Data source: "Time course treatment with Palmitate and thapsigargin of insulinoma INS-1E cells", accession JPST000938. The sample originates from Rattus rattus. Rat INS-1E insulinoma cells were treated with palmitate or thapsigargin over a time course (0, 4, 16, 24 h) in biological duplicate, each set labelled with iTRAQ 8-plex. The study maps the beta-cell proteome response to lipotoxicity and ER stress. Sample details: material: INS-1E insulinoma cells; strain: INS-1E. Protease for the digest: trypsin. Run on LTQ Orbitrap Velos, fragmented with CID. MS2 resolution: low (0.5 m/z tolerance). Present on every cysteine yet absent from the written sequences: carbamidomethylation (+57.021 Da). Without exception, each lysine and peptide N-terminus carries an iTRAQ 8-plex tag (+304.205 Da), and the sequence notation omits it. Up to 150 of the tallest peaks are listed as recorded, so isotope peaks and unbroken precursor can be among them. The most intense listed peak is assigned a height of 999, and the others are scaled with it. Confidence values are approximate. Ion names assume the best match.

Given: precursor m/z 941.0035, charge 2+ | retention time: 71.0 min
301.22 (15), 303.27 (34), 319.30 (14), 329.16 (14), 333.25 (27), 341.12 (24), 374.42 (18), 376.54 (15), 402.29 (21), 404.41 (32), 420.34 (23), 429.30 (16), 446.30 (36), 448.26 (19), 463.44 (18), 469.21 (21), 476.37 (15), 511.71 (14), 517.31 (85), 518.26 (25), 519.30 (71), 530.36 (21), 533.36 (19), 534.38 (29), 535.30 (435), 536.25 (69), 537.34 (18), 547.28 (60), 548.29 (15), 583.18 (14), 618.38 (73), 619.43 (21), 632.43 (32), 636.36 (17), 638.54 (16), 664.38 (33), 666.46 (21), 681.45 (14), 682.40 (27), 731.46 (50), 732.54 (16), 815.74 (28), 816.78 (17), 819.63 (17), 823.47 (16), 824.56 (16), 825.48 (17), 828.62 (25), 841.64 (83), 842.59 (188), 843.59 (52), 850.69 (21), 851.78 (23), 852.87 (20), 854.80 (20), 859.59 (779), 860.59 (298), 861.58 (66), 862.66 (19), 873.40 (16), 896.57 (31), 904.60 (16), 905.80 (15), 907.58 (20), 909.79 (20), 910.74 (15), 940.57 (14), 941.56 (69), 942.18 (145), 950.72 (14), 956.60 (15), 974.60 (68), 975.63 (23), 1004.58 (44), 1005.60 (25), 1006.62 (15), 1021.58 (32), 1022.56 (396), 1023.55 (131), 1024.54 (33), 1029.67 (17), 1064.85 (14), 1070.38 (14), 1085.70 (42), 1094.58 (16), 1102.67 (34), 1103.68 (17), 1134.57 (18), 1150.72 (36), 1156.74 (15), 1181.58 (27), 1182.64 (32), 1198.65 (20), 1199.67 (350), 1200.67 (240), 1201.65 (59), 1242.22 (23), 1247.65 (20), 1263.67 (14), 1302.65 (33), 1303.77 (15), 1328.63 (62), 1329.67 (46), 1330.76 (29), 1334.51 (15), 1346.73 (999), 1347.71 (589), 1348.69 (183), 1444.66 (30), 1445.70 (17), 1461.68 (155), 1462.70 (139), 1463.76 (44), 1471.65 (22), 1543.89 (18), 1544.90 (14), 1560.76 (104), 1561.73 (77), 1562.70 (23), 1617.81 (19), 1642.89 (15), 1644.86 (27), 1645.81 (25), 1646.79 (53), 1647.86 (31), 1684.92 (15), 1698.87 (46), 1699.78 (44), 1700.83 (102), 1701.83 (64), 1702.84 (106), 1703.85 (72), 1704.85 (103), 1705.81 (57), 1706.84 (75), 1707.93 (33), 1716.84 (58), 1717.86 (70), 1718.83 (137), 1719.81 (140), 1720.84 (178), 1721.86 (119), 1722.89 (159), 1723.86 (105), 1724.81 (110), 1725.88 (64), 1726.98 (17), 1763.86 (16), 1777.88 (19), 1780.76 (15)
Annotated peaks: y9 at 1021.58, y11++ +LE at 632.43, b2 +LE at 547.28, b3 +A at 618.38, b4 +L at 731.46, b8 at 1181.58, b13 at 1706.84, y6-H2O at 682.40, y9-NH3 at 1004.58, b5-H2O at 842.59, a2 at 519.30, b2 13C at 548.29, b3 13C at 619.43, b4 13C at 732.54, b5-H2O 13C at 843.59, y9-NH3 13C at 1005.60, b13 13C at 1707.93
Sequence: LEALESHPPGELER
Est. probability: 90%
Modifications: only the fixed ones | Calculated mass: 1879.9946 Da | Precursor error: -1.2 ppm | Bond coverage: 6 of 13 | Protein match: RAB2, member RAS oncogene family-like (Ralgdsl2, A0ABZ3NN63) | Residues: 141-154